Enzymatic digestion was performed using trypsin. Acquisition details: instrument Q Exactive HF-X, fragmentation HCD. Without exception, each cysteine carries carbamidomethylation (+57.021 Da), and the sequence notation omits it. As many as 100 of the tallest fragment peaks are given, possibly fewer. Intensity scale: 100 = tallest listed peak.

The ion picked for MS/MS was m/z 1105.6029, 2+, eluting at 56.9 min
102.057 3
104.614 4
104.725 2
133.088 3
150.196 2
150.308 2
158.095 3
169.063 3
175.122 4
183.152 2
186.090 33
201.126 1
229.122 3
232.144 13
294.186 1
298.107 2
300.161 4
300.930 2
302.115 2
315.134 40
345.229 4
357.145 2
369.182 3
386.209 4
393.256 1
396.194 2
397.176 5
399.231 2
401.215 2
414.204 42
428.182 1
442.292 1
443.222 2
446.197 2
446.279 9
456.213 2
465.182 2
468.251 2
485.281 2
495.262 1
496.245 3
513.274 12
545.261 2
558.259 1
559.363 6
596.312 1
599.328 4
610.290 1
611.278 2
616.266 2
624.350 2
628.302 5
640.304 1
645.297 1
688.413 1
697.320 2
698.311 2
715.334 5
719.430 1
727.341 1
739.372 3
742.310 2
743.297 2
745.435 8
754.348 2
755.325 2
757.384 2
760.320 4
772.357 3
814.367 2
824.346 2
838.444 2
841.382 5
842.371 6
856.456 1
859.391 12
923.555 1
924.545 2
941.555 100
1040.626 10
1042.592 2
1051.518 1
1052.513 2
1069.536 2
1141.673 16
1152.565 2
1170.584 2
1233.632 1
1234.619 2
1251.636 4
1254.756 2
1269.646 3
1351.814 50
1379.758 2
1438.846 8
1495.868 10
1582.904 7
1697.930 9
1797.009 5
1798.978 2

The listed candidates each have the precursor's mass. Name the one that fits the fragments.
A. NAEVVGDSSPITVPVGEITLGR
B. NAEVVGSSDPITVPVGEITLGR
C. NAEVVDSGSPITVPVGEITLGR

Option C. The number of matched b and y ions is 23 for A, 21 for B and 27 for C.

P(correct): 0.99
Peak annotations:
* 175.122 = y1 +R
* 232.144 = y2 +G
* 345.229 = y3 +L
* 446.279 = y4 +T
* 559.363 = y5 +I
* 688.413 = y6 +E
* 745.435 = y7 +G
* 941.555 = y9 +PV
* 1040.626 = y10 +V
* 1141.673 = y11 +T
* 1254.756 = y12 +I
* 1351.814 = y13 +P
* 1438.846 = y14 +S
* 1495.868 = y15 +G
* 1582.904 = y16 +S
* 1697.930 = y17 +D
* 1797.009 = y18 +V
* 186.090 = b2 +NA
* 315.134 = b3 +E
* 414.204 = b4 +V
* 513.274 = b5 +V
* 628.302 = b6 +D
* 715.334 = b7 +S
* 772.357 = b8 +G
* 859.391 = b9 +S
* 1069.536 = b11 +PI
* 1170.584 = b12 +T
* 1269.646 = b13 +V
* 169.063 = b2-NH3
* 298.107 = b3-NH3
* 396.194 = b4-H2O
* 397.176 = b4-NH3
* 495.262 = b5-H2O
* 496.245 = b5-NH3
* 610.290 = b6-H2O
* 611.278 = b6-NH3
* 697.320 = b7-H2O
* 698.311 = b7-NH3
* 754.348 = b8-H2O
* 755.325 = b8-NH3
* 841.382 = b9-H2O
* 842.371 = b9-NH3
* 1051.518 = b11-H2O
* 1052.513 = b11-NH3
* 1152.565 = b12-H2O
* 1251.636 = b13-H2O
* 158.095 = a2
* 386.209 = a4
* 485.281 = a5
* 201.126 = internal TV
* 229.122 = internal EV
* 300.161 = internal AEV
* 399.231 = internal AEVV
* 443.222 = internal EVVD
* 102.057 = imm. E